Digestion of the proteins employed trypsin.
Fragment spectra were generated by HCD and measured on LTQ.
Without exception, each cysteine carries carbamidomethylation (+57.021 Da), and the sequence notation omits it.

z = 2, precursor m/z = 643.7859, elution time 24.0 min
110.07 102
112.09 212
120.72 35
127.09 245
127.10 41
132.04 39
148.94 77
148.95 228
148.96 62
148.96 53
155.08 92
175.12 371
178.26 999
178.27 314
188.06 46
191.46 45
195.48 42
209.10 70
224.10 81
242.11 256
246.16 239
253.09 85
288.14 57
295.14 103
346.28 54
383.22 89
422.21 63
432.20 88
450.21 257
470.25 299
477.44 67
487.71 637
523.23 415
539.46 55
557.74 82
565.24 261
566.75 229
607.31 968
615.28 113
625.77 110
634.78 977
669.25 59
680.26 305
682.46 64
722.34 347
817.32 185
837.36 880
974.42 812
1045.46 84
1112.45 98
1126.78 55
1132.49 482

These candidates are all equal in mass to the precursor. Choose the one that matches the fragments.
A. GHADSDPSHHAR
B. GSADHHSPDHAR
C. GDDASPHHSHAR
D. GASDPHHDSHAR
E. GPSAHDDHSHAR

Result: E, GPSAHDDHSHAR.

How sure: 99%
Marked peaks:
mz,ion
110.07,Imm-H
112.09,Imm-R-NH3
127.09,a2
155.08,b2
175.12,y1
209.10,AH internal
224.10,b3-H2O
242.11,b3
246.16,y2
253.09,HD internal
295.14,b4-H2O
383.22,y3
422.21,a5
432.20,b5-H2O
450.21,b5
470.25,y4
487.71,y8^2
523.23,y9^2
557.74,y10-H2O^2
565.24,b6
566.75,y10^2
607.31,y5
615.28,y11^2
634.78,p-H2O^2
680.26,b7
722.34,y6
817.32,b8
837.36,y7
974.42,y8
1045.46,y9
1112.45,b11
1132.49,y10